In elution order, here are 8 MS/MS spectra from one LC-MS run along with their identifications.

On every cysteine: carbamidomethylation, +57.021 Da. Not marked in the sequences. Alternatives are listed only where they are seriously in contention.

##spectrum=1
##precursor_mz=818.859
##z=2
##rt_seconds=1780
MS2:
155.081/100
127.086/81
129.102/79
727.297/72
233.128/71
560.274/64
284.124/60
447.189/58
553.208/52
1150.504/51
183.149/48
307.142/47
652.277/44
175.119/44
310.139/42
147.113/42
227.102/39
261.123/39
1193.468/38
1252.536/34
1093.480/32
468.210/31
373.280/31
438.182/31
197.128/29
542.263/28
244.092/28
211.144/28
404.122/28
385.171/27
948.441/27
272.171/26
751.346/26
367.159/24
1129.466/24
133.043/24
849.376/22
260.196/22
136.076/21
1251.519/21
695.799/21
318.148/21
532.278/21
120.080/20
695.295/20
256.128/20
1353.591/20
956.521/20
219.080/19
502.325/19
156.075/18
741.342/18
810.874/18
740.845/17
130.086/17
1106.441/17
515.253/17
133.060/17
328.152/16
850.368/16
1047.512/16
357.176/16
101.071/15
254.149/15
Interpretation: DQCWVVAENQEMK
Estimated confidence: strong, 90%
Modifications: only the fixed ones | Matched intensity: 17% | Bond coverage: 6 of 12
Peaks accounted for:
  129.102 y1-18
  147.113 y1
  261.123 y2-17
  244.092 b2
  404.122 b3
  948.441 y8
  133.043 imm(C(cam))
  849.376 y7
  130.086 y1-17
  515.253 y9-18^2+
  1047.512 y9
  101.071 imm(Q)

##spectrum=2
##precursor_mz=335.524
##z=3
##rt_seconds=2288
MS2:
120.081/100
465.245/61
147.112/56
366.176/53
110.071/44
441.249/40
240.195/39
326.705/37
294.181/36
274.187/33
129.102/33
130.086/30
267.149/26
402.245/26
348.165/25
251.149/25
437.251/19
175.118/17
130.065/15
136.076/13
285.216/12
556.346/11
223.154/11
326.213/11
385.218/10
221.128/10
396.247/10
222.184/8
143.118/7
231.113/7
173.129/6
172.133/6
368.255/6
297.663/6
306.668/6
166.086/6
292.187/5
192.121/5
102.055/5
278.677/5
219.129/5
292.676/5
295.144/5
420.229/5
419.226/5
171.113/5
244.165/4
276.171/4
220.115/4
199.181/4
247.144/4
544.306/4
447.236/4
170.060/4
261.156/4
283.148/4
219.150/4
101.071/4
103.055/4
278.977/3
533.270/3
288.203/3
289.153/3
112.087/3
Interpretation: HLDVVFFK
Estimated confidence: very strong, 99%
Modifications: none | Matched intensity: 60% | Bond coverage: 6 of 7 | From protein: Thioredoxin H3 (TRX3, Q42403)
Peaks accounted for:
  120.081 imm(F)
  465.245 b4
  147.112 y1
  366.176 b3
  110.071 imm(H)
  441.249 y3
  294.181 y2
  129.102 y1-18
  130.086 y1-17
  267.149 internal-FF-28
  348.165 b3-18
  251.149 b2
  437.251 a4
  223.154 a2
  221.128 y3^2+
  295.144 internal-FF
  276.171 y2-18
  247.144 internal-VF
  447.236 b4-18
  219.150 internal-VF-28

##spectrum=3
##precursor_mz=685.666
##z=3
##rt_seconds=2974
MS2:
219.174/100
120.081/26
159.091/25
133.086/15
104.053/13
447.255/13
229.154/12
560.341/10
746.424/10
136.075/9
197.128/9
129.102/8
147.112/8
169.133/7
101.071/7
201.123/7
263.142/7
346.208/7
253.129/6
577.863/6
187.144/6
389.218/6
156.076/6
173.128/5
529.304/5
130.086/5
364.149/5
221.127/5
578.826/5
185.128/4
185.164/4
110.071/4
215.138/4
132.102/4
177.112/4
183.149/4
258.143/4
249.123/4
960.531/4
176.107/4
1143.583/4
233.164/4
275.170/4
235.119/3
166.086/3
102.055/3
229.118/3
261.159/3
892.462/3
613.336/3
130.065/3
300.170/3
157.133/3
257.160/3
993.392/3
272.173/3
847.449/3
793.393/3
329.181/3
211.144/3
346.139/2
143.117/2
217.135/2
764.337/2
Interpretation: FTDLTADETSDLWLTAQK
Estimated confidence: very strong, 99%
Modifications: none | Matched intensity: 33% | Bond coverage: 9 of 17 | From protein: Bifunctional bis(5'-adenosyl)-triphosphatase/adenylylsulfatase FHIT (FHIT, F4KEV7)
Peaks accounted for:
  120.081 imm(F)
  159.091 imm(W)
  447.255 y4
  560.341 y5
  746.424 y6
  129.102 y1-18
  147.112 y1
  101.071 imm(Q)
  346.208 y3
  130.086 y1-17
  364.149 b3
  221.127 a2
  258.143 y2-17
  249.123 b2
  275.170 y2
  102.055 imm(E)
  257.160 y2-18
  329.181 y3-17
  346.139 b3-18
  764.337 b7

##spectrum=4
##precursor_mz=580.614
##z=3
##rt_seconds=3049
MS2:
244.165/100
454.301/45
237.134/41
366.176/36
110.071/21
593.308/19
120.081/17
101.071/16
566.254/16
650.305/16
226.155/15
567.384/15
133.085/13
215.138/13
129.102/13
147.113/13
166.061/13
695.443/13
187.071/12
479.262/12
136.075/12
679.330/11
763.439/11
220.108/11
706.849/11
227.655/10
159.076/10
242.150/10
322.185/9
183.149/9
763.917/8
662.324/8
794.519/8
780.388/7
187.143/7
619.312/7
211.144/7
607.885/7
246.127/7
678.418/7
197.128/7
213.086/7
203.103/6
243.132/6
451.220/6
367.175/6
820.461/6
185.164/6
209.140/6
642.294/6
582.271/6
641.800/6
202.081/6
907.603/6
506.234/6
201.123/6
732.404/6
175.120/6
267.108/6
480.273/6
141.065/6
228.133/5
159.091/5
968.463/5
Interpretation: GELQCIASTTLDEFR
Estimated confidence: strong, 90%
Modifications: only the fixed ones | Matched intensity: 15% | Bond coverage: 7 of 14
Peaks accounted for:
  120.081 imm(F)
  101.071 imm(Q)
  566.254 y4
  187.071 b2
  679.330 y5
  159.076 a2
  322.185 y2
  662.324 y5-17
  780.388 y6
  175.120 y1
  968.463 y8
Likely interfering peptide: VHELNSNPDVHGILVQLPLPK/4 at m/z 580.58, with y1 147.113, b2 237.134, y2 244.165, b3 366.176, y4 454.301, b4 479.262, y5 567.384, y6 695.443

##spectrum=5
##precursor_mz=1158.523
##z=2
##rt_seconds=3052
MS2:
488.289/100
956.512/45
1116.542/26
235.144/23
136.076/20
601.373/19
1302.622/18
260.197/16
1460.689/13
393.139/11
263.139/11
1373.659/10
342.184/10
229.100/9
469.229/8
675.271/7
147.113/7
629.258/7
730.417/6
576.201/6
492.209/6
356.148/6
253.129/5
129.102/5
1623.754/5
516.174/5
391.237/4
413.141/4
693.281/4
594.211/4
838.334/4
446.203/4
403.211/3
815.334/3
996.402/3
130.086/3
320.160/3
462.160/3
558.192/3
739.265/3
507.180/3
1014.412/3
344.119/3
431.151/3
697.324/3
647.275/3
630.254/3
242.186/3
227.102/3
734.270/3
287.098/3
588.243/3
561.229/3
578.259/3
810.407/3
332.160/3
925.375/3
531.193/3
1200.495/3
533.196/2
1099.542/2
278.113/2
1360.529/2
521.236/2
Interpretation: VYGGDGGSYSAWCPEELPMLK
Estimated confidence: very strong, 99%
Modifications: only the fixed ones | Matched intensity: 83% | Bond coverage: 15 of 20
Peaks accounted for:
  488.289 y4
  956.512 y8
  1116.542 y9
  235.144 a2
  136.076 imm(Y)
  601.373 y5
  1302.622 y10
  260.197 y2
  1460.689 y12
  393.139 internal-YGGD
  263.139 b2
  1373.659 y11
  342.184 internal-LPM
  229.100 internal-PM
  469.229 internal-PEEL
  675.271 b8-18
  147.113 y1
  730.417 y6
  492.209 b5
  129.102 y1-18
  1623.754 y13
  516.174 internal-CPEE
  391.237 y3
  693.281 b8
  838.334 b9-18
  996.402 b11-18
  130.086 y1-17
  320.160 b3
  1014.412 b11
  697.324 internal-PEELPM
  242.186 y2-18
  227.102 internal-PE
  287.098 internal-GGDG
  588.243 b7-18
  925.375 b10-18
  1200.495 b12
  278.113 internal-YGG
  1360.529 b13

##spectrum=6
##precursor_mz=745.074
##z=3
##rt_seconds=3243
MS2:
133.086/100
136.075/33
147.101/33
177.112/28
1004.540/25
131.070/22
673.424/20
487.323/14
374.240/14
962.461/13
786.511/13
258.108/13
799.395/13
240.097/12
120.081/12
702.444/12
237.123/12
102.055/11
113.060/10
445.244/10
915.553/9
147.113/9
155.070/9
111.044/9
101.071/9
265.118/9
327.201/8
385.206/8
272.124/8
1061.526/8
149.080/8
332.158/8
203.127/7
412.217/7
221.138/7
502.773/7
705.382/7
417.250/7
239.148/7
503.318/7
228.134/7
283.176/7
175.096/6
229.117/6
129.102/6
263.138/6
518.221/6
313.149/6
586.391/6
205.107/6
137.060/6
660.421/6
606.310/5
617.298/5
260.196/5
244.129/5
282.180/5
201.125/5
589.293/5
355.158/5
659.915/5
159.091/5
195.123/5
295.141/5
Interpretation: TYVELVPTNVLPENFVSAIK
Estimated confidence: strong, 90%
Modifications: none | Matched intensity: 22% | Bond coverage: 6 of 19
Peaks accounted for:
  136.075 imm(Y)
  1004.540 y9
  120.081 imm(F)
  237.123 a2
  102.055 imm(E)
  445.244 y8-18^2+
  147.113 y1
  265.118 b2
  502.773 y9^2+
  705.382 b6
  129.102 y1-18
  606.310 b5
  260.196 y2
  201.125 y4-17^2+

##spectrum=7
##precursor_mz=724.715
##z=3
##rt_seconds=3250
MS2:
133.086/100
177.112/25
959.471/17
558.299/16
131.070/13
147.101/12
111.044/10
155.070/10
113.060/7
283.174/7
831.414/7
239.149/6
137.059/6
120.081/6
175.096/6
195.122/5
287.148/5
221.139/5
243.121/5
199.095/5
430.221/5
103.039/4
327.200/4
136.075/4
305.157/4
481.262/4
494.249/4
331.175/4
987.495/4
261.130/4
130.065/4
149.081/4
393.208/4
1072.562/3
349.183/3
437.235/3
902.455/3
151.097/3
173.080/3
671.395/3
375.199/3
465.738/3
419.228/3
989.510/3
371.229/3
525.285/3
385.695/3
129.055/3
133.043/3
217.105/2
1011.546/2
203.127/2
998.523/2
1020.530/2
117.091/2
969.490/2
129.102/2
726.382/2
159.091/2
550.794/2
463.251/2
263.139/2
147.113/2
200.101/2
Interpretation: CTGVALSVAAGLLGACLPGTGAR
Estimated confidence: strong, 90%
Modifications: only the fixed ones | Matched intensity: 14% | Bond coverage: 7 of 22
Peaks accounted for:
  959.471 y10
  558.299 y6
  831.414 y8
  987.495 b11
  1072.562 y11
  902.455 y9
  671.395 y7
  133.043 a1
  969.490 b11-18

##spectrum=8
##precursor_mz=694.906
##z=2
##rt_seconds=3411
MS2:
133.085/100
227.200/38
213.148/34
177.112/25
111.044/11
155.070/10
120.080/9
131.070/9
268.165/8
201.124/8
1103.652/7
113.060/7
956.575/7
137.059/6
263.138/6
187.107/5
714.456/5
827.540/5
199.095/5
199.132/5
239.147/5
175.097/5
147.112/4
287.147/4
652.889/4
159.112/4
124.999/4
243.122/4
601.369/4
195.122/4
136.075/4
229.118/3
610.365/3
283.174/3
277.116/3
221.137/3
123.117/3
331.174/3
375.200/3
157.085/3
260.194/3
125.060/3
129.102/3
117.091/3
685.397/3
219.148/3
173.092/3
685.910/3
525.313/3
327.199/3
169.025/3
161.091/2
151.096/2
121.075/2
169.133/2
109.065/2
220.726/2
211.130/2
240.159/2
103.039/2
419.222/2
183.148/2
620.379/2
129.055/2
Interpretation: VSVFELLNNILK
Estimated confidence: strong, 90%
Modifications: none | Matched intensity: 15% | Bond coverage: 8 of 11
Peaks accounted for:
  120.080 imm(F)
  268.165 b3-18
  1103.652 y9
  956.575 y8
  187.107 b2
  714.456 y6
  827.540 y7
  147.112 y1
  159.112 a2
  601.369 y5
  260.194 y2
  129.102 y1-18
  685.910 p-18^2+

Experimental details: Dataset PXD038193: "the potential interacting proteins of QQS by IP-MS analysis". Sample species: Arabidopsis thaliana. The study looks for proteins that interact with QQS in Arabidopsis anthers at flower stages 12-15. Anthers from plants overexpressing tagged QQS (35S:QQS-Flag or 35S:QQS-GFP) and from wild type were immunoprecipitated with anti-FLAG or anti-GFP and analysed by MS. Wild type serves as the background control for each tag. Enzymatic digestion was performed using trypsin. For these measurements the instrument was LTQ and fragmentation was done by HCD.